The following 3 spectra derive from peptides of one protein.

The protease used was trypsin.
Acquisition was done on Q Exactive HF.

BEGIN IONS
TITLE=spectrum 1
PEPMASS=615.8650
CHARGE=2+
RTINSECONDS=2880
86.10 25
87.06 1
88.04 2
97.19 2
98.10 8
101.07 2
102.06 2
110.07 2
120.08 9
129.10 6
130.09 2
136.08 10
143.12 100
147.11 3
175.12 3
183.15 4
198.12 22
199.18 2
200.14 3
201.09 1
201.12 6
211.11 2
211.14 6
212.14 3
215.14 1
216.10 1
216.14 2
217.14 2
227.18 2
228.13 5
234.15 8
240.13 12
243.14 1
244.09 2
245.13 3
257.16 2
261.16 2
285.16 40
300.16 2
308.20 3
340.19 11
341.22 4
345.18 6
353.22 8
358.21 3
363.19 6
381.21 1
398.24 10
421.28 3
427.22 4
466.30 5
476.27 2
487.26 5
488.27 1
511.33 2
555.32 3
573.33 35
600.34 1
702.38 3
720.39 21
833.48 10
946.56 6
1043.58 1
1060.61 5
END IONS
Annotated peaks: 147.11 (y1 +K), 234.15 (y2 +S), 363.19 (y3 +E), 476.27 (y4 +L), 573.33 (y5 +P), 720.39 (y6 +F), 833.48 (y7 +I), 946.56 (y8 +I), 1060.61 (y9 +N), 285.16 (b2 +(+57.02)-IN), 398.24 (b3 +I), 511.33 (b4 +I), 129.10 (y1-H2O), 130.09 (y1-NH3), 216.14 (y2-H2O), 345.18 (y3-H2O), 555.32 (y5-H2O), 702.38 (y6-H2O), 1043.58 (y9-NH3), 381.21 (b3-NH3), 143.12 (a1), 257.16 (a2), 183.15 (internal PL-CO), 199.18 (internal II-CO), 200.14 (internal NI-CO), 211.14 (internal PL), 215.14 (internal LE-CO), 217.14 (internal FP-CO), 227.18 (internal II), 228.13 (internal NI), 243.14 (internal LE), 245.13 (internal FP), 261.16 (internal IF), 340.19 (internal PLE), 358.21 (internal IFP), 427.22 (internal PLES), 487.26 (internal FPLE), 86.10 (imm(L/I)), 87.06 (imm(N)), 102.06 (imm(E)), 120.08 (imm(F))
Proposed sequence: (+57.02)-INIIFPLESK (fairly confident)

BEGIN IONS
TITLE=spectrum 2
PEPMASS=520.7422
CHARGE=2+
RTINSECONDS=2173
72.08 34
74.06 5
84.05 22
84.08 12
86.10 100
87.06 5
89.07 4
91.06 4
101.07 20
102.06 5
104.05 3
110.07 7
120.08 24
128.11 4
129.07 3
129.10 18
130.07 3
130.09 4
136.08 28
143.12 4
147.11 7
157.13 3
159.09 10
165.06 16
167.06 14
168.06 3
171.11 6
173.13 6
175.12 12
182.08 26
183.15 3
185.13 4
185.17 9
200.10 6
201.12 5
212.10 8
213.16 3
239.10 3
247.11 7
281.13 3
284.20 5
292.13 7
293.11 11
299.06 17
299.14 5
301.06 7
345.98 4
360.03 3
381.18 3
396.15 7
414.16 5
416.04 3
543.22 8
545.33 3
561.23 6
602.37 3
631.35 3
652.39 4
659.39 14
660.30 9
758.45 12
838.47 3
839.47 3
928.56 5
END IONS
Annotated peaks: 182.08 (y1 +Y), 381.18 (y3 +AQ), 414.16 (b4), 561.23 (b5 +F), 660.30 (b6 +V), 292.13 (y2-H2O), 293.11 (y2-NH3), 396.15 (b4-H2O), 543.22 (b5-H2O), 299.14 (a3), 72.08 (imm(V)), 84.05 (imm(Q-NH3)), 87.06 (imm(N)), 101.07 (imm(Q)), 120.08 (imm(F)), 136.08 (imm(Y))
Proposed sequence: DPNSFVAQY (confident)

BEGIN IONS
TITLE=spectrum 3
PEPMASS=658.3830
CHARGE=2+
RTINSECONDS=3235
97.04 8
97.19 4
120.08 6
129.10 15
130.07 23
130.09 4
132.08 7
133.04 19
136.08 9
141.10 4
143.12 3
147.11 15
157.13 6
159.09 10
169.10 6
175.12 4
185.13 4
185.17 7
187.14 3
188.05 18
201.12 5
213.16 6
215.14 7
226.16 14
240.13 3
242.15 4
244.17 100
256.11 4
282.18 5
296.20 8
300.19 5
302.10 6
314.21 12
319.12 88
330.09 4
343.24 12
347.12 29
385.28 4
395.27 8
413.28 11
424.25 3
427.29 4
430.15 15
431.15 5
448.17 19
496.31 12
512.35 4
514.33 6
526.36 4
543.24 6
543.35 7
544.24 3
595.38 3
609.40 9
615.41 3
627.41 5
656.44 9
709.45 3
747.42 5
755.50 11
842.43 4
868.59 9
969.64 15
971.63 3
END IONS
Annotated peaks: 147.11 (y1 +K), 244.17 (y2 +P), 343.24 (y3 +V), 543.35 (y5 +SL), 656.44 (y6 +L), 755.50 (y7 +V), 868.59 (y8 +L), 969.64 (y9 +T), 347.12 (b2 +C(+57.02)W), 448.17 (b3 +T), 129.10 (y1-H2O), 130.09 (y1-NH3), 226.16 (y2-H2O), 430.15 (b3-H2O), 543.24 (b4-H2O), 842.43 (b7-H2O), 133.04 (a1), 319.12 (a2), 185.17 (internal LV-CO), 187.14 (internal TL-CO), 201.12 (internal LS), 213.16 (internal LV), 215.14 (internal TL), 282.18 (internal VLS-H2O), 296.20 (internal TLV-H2O), 300.19 (internal VLS), 314.21 (internal TLV), 413.28 (internal LVLS), 427.29 (internal TLVL), 159.09 (imm(W))
Proposed sequence: C(+57.02)WTLVLSLVPK (confident)

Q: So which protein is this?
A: Vitellogenin A (VgA, A0A1L5LBJ0, Locusta migratoria).

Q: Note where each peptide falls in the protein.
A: INIIFPLESK (487-496), CWTLVLSLVPK (1028-1038), DPNSFVAQY (1171-1179).

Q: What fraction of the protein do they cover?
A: 2% of the sequence (30 out of 1346 residues).